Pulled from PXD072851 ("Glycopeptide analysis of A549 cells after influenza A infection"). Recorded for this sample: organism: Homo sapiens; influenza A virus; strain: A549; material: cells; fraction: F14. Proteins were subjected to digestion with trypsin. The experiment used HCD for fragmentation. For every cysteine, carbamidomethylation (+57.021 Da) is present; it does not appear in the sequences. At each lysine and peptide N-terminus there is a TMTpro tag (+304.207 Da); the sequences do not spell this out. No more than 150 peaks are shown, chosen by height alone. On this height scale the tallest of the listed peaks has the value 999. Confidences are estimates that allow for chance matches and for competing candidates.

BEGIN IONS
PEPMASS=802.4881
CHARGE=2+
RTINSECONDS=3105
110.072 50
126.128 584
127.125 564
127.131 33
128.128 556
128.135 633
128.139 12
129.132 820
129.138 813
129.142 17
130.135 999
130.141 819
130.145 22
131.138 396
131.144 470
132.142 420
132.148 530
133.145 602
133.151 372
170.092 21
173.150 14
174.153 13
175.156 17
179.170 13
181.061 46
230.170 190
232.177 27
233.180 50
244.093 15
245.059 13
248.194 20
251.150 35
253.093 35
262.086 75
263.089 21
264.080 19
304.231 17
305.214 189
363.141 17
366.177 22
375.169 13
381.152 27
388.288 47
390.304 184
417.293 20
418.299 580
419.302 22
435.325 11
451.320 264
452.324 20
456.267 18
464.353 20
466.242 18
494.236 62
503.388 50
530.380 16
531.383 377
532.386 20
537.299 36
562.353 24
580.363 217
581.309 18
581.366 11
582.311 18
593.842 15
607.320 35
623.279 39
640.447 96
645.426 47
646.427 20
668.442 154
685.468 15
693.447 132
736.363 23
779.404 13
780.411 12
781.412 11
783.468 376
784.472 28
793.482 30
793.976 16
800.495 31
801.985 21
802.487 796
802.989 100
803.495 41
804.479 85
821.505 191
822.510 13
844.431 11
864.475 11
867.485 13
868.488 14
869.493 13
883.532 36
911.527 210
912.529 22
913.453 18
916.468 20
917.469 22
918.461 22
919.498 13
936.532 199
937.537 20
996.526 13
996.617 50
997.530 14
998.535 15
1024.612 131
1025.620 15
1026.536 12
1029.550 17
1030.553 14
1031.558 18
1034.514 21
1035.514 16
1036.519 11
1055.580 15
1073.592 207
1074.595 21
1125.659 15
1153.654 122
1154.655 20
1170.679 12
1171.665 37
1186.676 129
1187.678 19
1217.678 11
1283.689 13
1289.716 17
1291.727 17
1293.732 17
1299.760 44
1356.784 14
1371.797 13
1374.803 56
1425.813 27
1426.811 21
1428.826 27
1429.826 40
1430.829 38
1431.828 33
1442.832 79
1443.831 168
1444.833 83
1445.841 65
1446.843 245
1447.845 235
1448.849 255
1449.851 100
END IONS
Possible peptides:
* LLHDQIEK 0.99
Modifications: only the fixed ones | Elemental formula: C60[13C]14H124N14[15N]4O20 | Precursor error: +1.6 ppm | Matched intensity: 83% | Bonds covered: 7 of 7 | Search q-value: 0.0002 | Measured neutral mass: 1602.962 Da | Residues whose order the peaks leave open: none
What each peak is: imm. H = 110.072; tag reporter = 126.128; tag reporter = 127.125; tag reporter = 127.131; tag reporter = 128.128; tag reporter = 128.135; tag reporter = 128.139; tag reporter = 129.132; tag reporter = 129.138; tag reporter = 129.142; tag reporter = 130.135; tag reporter = 130.141; tag reporter = 130.145; tag reporter = 131.138; tag reporter = 131.144; tag reporter = 132.142; tag reporter = 132.148; tag reporter = 133.145; tag reporter = 133.151; DQ internal = 244.093; LH internal = 251.150; HD internal = 253.093; whole tag = 305.214; LHD internal = 366.177; HDQ internal = 381.152; a1+ = 390.304; b1+ = 418.299; b1+ 13C = 419.302; y1+ = 451.320; y1+ 13C = 452.324; b5++ = 456.267; LHDQ internal = 494.236; a2+ = 503.388; b2+ = 531.383; b2+ 13C = 532.386; y6++ = 537.299; y2-H2O+ = 562.353; y2+ = 580.363; y2+ 13C = 581.366; y7++ = 593.842; a3+ = 640.447; b3+ = 668.442; y3+ = 693.447; b4+ = 783.468; b4+ 13C = 784.472; precursor-H2O++ = 793.482; precursor-H2O++ 13C = 793.976; precursor++ = 802.487; precursor++ 13C = 802.989; y4-H2O+ = 803.495; y4-NH3+ = 804.479; y4+ = 821.505; y4+ 13C = 822.510; a5+ = 883.532; b5+ = 911.527; b5+ 13C = 912.529; y5-NH3+ = 919.498; y5+ = 936.532; y5+ 13C = 937.537; a6+ = 996.617; b6+ = 1024.612; b6+ 13C = 1025.620; y6-H2O+ = 1055.580; y6+ = 1073.592; y6+ 13C = 1074.595; a7+ = 1125.659; b7+ = 1153.654; b7+ 13C = 1154.655; y7+ = 1186.676; y7+ 13C = 1187.678